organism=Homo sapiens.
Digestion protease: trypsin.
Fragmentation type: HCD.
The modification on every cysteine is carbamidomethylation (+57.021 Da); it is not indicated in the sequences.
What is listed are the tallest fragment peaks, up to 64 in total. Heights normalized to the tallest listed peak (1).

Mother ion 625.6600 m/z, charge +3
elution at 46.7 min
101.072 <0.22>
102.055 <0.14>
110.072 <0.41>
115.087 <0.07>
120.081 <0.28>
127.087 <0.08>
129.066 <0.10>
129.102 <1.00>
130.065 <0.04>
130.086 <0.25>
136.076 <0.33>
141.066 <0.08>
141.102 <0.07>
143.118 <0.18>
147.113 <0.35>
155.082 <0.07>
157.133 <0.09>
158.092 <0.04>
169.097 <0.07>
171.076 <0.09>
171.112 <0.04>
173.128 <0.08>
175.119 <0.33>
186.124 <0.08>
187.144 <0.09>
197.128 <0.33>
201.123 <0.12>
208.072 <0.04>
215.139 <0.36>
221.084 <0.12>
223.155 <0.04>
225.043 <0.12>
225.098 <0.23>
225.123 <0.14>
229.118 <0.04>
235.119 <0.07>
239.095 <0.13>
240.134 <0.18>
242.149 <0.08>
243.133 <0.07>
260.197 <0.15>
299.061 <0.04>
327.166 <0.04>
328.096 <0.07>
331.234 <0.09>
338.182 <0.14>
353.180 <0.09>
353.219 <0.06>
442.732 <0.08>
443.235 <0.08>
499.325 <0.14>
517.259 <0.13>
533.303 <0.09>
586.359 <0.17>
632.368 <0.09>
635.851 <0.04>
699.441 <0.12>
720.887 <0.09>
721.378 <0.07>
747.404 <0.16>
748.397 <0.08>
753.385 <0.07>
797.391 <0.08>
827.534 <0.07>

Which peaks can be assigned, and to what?
y1+ (147.113), y2+ (260.197), y3+ (331.234), y5+ (499.325), y6+ (586.359), y7+ (699.441), y8+ (827.534), y12++ (635.851), b2+ (243.133), y1-H2O+ (129.102), y1-NH3+ (130.086), b2-H2O+ (225.123), b3-H2O+ (353.180), a1+ (102.055), a2+ (215.139), internal-PAA (240.134), internal-SPAA (327.166), internal-PAAL (353.219), imm(Q) (101.072)

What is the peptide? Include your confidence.
ELQSM[+15.9949]ADQEKISPAALK
Est. probability: 90%

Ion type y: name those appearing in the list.
y1, y2, y3, y5, y6, y7, y8 and y12.

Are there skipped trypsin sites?
Cleavage was missed after K10, for a total of 1.